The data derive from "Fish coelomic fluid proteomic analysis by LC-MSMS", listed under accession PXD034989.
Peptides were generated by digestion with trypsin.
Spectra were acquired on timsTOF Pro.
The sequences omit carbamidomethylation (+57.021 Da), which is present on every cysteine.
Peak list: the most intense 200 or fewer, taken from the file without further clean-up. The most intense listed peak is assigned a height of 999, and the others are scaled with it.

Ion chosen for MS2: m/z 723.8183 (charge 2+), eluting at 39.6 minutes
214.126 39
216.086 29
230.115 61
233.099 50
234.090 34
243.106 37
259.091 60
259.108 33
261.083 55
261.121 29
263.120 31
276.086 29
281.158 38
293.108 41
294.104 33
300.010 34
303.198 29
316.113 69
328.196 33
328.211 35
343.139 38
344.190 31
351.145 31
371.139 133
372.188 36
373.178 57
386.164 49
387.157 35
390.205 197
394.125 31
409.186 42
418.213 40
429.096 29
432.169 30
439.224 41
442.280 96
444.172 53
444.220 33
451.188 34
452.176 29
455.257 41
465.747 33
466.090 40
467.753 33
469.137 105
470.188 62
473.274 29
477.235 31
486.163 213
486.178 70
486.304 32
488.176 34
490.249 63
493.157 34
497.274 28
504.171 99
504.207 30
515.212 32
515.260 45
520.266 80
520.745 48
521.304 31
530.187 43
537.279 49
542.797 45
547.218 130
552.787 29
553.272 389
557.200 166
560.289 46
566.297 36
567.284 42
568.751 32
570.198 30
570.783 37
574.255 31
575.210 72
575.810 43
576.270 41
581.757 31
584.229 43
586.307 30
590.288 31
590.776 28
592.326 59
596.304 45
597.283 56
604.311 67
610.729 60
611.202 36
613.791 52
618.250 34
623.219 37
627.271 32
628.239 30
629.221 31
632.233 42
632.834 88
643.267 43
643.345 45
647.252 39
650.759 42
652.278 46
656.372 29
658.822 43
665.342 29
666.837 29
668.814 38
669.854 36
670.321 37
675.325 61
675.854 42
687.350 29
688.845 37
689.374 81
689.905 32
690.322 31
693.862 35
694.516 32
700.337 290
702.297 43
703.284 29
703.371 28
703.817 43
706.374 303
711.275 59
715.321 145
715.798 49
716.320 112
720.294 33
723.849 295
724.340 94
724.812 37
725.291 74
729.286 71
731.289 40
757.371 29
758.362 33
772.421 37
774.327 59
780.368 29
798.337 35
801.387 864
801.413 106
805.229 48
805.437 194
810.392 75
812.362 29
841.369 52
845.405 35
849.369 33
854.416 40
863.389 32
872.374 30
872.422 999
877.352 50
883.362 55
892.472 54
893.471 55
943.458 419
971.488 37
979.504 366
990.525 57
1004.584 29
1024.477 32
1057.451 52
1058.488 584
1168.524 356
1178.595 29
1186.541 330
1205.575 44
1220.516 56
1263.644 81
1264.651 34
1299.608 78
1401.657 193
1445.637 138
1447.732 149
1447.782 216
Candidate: EMQDAATFYTNR (confident)
Modifications: none
Chemical formula: C61H91N17O22S
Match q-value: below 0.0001
Precursor neutral mass: 1445.622 Da
Interpreted peaks: y3 = 390.205, y4 = 553.272, y5 = 700.337, y6 = 801.387, y7 = 872.422, y8 = 943.458, y9 = 1058.488, y10 = 1186.541, b4 = 504.171, b5 = 575.210, y3-NH3 = 373.178, y7-H2O = 854.416, y9-H2O^2 = 520.745, y10-H2O = 1168.524, b3-H2O = 371.139, b4-H2O = 486.163, b5-H2O = 557.200, b6-H2O = 628.239, b6-NH3 = 629.221, b7-H2O = 729.286, a5 = 547.218, QDAA internal = 386.164
Probably co-isolated: AIGGGLSSVGGGSSTIK, 2+, precursor 724.39. Ions: y6 = 592.326, y8 = 706.374, y9 = 805.437, y10 = 892.472, y11 = 979.504, y15 = 1263.644